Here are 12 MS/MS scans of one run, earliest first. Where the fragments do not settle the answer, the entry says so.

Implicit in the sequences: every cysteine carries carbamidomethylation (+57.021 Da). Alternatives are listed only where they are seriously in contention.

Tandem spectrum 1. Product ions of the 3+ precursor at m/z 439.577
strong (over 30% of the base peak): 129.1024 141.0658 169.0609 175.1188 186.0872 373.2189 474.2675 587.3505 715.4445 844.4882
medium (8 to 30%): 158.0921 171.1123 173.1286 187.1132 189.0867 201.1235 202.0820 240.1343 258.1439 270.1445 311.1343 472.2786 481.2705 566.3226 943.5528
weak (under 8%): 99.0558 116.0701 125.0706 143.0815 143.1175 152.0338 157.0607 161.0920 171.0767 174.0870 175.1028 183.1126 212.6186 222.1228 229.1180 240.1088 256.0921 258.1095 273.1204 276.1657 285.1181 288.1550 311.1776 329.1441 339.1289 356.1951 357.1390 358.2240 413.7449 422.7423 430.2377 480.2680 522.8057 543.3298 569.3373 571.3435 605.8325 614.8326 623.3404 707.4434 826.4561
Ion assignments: 175.1188 (y1) | 276.1657 (y2) | 373.2189 (y3) | 187.1132 (y3^2) | 474.2675 (y4) | 587.3505 (y5) | 715.4445 (y6) | 358.2240 (y6^2) | 844.4882 (y7) | 422.7423 (y7^2) | 943.5528 (y8) | 472.2786 (y8^2) | 522.8057 (y9^2) | 566.3226 (y10^2) | 623.3404 (y11^2) | 186.0872 (b2) | 273.1204 (b3) | 356.1951 (y3-NH3) | 569.3373 (y5-H2O) | 413.7449 (y7-H2O^2) | 614.8326 (y11-NH3^2) | 169.0609 (b2-NH3) | 256.0921 (b3-NH3) | 357.1390 (b4-NH3) | 158.0921 (a2) | 161.0920 (ST-CO internal) | 171.0767 (ST-H2O internal) | 173.1286 (TV-CO internal) | 174.0870 (NS-CO internal) | 183.1126 (TV-H2O internal) | 189.0867 (ST internal) | 201.1235 (TV internal) | 202.0820 (NS internal) | 229.1180 (VE internal) | 240.1343 (EK-H2O internal) | 258.1439 (EK internal) | 270.1445 (STV-H2O internal) | 288.1550 (STV internal)
Leading candidate: ANSTVEKLTPTR 0.99
PTMs: none | Calculated mass: 1315.7096 Da | Observed mass: 1315.709 Da

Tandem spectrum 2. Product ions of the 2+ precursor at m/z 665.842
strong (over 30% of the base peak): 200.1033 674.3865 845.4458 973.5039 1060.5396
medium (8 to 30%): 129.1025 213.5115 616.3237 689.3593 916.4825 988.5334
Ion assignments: 689.3593 (y7) | 845.4458 (y9) | 916.4825 (y10) | 973.5039 (y11) | 1060.5396 (y12) | 200.1033 (b3)
Leading candidate: AGAASGAGVAEATAAR 0.90
PTMs: none | Calculated mass: 1329.6637 Da | Observed mass: 1329.669 Da

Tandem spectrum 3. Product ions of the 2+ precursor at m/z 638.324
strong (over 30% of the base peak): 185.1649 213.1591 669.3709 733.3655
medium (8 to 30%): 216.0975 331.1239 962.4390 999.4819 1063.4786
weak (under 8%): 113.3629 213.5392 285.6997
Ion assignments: 733.3655 (y7) | 962.4390 (y9) | 1063.4786 (y10) | 213.1591 (b2) | 669.3709 (y7-CH4SO) | 999.4819 (y10-CH4SO) | 185.1649 (a2) | 216.0975 (TN internal) | 331.1239 (TND internal)
Leading candidate: VLTNDPGTGVM[Oxidation]R 0.90
PTMs: oxidation on M11 | Calculated mass: 1274.6289 Da | Observed mass: 1274.633 Da

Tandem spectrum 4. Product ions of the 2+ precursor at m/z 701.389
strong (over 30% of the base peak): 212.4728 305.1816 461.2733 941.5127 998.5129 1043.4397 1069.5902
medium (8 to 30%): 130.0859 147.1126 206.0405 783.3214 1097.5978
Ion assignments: 147.1126 (y1) | 305.1816 (y3) | 461.2733 (y5) | 941.5127 (b9) | 998.5129 (b10) | 1097.5978 (b11) | 130.0859 (y1-NH3)
Leading candidate: RPLLASSTDGVGTK 0.90
PTMs: none | Calculated mass: 1400.7623 Da | Observed mass: 1400.763 Da

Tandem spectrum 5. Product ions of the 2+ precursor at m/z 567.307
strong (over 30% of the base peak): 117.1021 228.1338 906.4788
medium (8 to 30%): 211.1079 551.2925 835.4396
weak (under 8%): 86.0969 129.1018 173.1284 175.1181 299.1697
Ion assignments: 175.1181 (y1) | 551.2925 (y4) | 835.4396 (y7) | 906.4788 (y8) | 228.1338 (b2) | 299.1697 (b3) | 211.1079 (b2-NH3) | 86.0969 (imm L/I)
Leading candidate: VQAGNLYVNR 0.90
PTMs: none | Calculated mass: 1132.5989 Da | Observed mass: 1132.599 Da

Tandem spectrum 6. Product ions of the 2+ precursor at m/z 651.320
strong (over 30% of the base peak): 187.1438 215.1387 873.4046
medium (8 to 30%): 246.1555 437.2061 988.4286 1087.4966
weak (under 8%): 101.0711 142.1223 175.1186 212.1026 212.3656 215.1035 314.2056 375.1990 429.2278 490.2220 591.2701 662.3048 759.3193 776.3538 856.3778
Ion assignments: 175.1186 (y1) | 246.1555 (y2) | 375.1990 (y3) | 490.2220 (y4) | 591.2701 (y5) | 662.3048 (y6) | 776.3538 (y7) | 873.4046 (y8) | 437.2061 (y8^2) | 988.4286 (y9) | 1087.4966 (y10) | 215.1387 (b2) | 314.2056 (b3) | 429.2278 (b4) | 759.3193 (y7-NH3) | 856.3778 (y8-NH3) | 187.1438 (a2) | 212.1026 (PN internal) | 215.1035 (VD internal)
Leading candidate: TLVDPNATDEAR 0.99
PTMs: none | Calculated mass: 1300.6259 Da | Observed mass: 1300.625 Da

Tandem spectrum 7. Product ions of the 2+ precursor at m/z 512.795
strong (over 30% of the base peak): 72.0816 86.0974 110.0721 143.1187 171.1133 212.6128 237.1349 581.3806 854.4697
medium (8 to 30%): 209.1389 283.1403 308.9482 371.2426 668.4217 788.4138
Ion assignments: 371.2426 (y3) | 581.3806 (y5) | 668.4217 (y6) | 854.4697 (y8) | 171.1133 (b2) | 143.1187 (a2) | 72.0816 (imm V) | 86.0974 (imm L/I)
Leading candidate: VAADSPIPVR 0.90
PTMs: none | Calculated mass: 1023.5713 Da | Observed mass: 1023.575 Da

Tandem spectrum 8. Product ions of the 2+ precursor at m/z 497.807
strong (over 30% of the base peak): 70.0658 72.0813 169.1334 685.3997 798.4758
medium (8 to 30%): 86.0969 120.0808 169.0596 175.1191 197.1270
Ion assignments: 175.1191 (y1) | 685.3997 (y6) | 798.4758 (y7) | 197.1270 (b2) | 169.1334 (a2) | 70.0658 (imm P) | 72.0813 (imm V) | 86.0969 (imm L/I)
Leading candidate: PVIAQPTLR 0.90
PTMs: none | Calculated mass: 993.5971 Da | Observed mass: 993.599 Da

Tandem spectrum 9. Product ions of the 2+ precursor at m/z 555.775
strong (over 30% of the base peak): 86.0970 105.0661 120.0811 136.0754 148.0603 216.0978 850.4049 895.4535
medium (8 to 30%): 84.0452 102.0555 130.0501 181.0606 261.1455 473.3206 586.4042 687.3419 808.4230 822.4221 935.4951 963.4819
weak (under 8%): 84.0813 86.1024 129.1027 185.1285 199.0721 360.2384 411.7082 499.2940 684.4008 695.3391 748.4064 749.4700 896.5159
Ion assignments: 148.0603 (y1) | 261.1455 (y2) | 695.3391 (y5) | 808.4230 (y6) | 895.4535 (y7) | 216.0978 (b2) | 687.3419 (b6) | 850.4049 (b7) | 963.4819 (b8) | 130.0501 (y1-H2O) | 199.0721 (b2-NH3) | 935.4951 (a8) | 84.0452 (imm E-H2O) | 86.0970 (imm L/I) | 102.0555 (imm E) | 136.0754 (imm Y)
Leading candidate: SQSLRDYLE 0.99
PTMs: none | Calculated mass: 1109.5353 Da | Observed mass: 1109.535 Da

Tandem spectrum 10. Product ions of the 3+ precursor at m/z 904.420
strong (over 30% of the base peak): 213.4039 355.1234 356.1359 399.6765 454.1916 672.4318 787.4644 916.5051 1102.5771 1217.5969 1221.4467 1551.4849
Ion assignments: 672.4318 (y6) | 787.4644 (y7) | 916.5051 (y8) | 1102.5771 (y10) | 1217.5969 (y11) | 355.1234 (b4-H2O) | 454.1916 (b5-H2O) | 356.1359 (AHM[Oxidation] internal)
Leading candidate: EGADVAIAHM[Oxidation]PEEQDDAEDTLALVR 0.60
Observed mass: 2710.238 Da

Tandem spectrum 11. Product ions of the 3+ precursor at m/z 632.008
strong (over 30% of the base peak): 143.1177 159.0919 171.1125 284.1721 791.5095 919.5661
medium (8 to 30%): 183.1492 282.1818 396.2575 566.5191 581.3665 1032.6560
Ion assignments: 284.1721 (y2) | 581.3665 (y5) | 791.5095 (y7) | 396.2575 (y7^2) | 919.5661 (y9) | 1032.6560 (y10) | 171.1125 (b2) | 143.1177 (a2) | 282.1818 (APL internal) | 159.0919 (imm W)
Leading candidate: VADTWSDSLGAPLAIIHK 0.90
PTMs: none | Calculated mass: 1892.9996 Da | Observed mass: 1893.002 Da

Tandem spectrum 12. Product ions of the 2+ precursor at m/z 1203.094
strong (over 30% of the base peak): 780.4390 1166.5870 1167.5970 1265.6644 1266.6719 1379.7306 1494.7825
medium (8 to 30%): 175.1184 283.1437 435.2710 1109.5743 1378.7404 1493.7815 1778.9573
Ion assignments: 175.1184 (y1) | 435.2710 (y3) | 780.4390 (y6) | 1109.5743 (y9) | 1166.5870 (y10) | 1265.6644 (y11) | 1378.7404 (y12) | 1493.7815 (y13) | 283.1437 (a2) | 1167.5970 (y10 M+1) | 1494.7825 (y13 M+1)
Leading candidate: FYSTEGNLDIVGNNTPTFFLR 0.90
PTMs: none | Calculated mass: 2404.1699 Da | Observed mass: 2404.173 Da

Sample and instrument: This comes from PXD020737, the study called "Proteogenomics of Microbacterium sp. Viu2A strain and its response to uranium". Species: Microbacterium sp. Proteins separated briefly by SDS-PAGE, excised as polyacrylamide bands, trypsin-digested; peptides analysed by nanoLC-MS/MS on a Q Exactive HF with a 180-min gradient. The sample: strain: Viu2A. Protein cleavage by trypsin. The mass spectrometer was Q Exactive HF.